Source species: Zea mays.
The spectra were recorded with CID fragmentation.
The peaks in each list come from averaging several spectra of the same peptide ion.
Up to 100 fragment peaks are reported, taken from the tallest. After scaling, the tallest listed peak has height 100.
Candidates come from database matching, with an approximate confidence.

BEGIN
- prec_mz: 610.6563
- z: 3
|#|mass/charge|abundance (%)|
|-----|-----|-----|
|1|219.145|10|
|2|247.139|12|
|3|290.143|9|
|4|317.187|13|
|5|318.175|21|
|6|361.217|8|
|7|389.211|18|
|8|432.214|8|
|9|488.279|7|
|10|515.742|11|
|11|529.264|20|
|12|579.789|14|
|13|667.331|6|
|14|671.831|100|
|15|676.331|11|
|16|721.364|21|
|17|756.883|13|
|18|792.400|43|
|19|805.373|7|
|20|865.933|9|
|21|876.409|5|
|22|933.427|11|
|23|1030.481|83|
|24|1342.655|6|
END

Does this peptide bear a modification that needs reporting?
Yes. To be listed: deamidation on N15.

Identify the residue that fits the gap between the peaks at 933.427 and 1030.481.
The spacing of 97.054 matches proline (P), whose residue mass is 97.053.

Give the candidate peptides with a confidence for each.
VFAAVPSKPGAEFPN[Deamidated]AAR
Conf.: 0.99

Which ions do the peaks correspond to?
ion	m/z
a2	219.145
b2	247.139
internal-FAA	290.143
y3	317.187
b3	318.175
a4	361.217
b4	389.211
y4	432.214
b5	488.279
y10^2	515.742
y5	529.264
y11^2	579.789
y13^2	671.831
y6	676.331
y14^2	721.364
y15^2	756.883
y16^2	792.400
y7	805.373
y17^2	865.933
y8	876.409
y9	933.427
y10	1030.481
y13	1342.655

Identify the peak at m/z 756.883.
Peak at m/z 756.883, assigned y15^2: the last 15 residues (AVPSKPGAEFPNAAR), charge 2+.

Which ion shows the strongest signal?
m/z 671.831 represents y13^2, namely the last 13 residues (PSKPGAEFPNAAR), charge 2+.

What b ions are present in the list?
b2, b3, b4 and b5.

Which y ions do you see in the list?
y3, y4, y5, y6, y7, y8, y9, y10, y11, y13, y14, y15, y16 and y17.